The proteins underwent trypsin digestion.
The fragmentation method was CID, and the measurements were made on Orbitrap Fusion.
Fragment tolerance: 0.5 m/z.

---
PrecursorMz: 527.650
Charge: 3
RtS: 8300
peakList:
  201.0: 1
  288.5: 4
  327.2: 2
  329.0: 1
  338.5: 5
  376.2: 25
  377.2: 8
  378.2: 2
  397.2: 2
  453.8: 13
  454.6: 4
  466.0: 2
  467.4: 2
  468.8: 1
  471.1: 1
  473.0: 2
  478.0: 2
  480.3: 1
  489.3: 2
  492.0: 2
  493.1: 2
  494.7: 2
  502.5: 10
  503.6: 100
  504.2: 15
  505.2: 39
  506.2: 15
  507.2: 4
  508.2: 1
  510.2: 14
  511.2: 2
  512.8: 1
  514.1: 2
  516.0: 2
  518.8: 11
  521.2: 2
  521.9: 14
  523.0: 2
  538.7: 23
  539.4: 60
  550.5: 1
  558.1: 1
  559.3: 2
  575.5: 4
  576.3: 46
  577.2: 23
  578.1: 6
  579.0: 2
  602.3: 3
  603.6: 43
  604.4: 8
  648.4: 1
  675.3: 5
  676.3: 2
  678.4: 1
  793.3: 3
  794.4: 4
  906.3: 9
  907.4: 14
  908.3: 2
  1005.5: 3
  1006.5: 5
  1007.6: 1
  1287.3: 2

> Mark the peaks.
376.2 is y1+; 505.2 is y2+; 288.5 is y3++; 675.3 is y4+; 502.5 is y7++; 793.3 is b5+; 906.3 is b6+; 453.8 is b6++; 1005.5 is b7+; 503.6 is b7++; 538.7 is b8++; 603.6 is b9++; 576.3 is y3+ or y8++; 521.9 is precursor-H2O+++; 377.2 is y1+ isotope; 506.2 is y2+ isotope; 676.3 is y4+ isotope

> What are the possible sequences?
[TMT6plex]-SLFTDLVAEK[TMT6plex]
Reliability: very high, 99%

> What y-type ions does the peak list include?
y1, y2, y3, y4 and y7.

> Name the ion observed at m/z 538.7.
The ion at m/z 538.7 is b8++, corresponding to the first 8 residues (SLFTDLVA), charge 2+.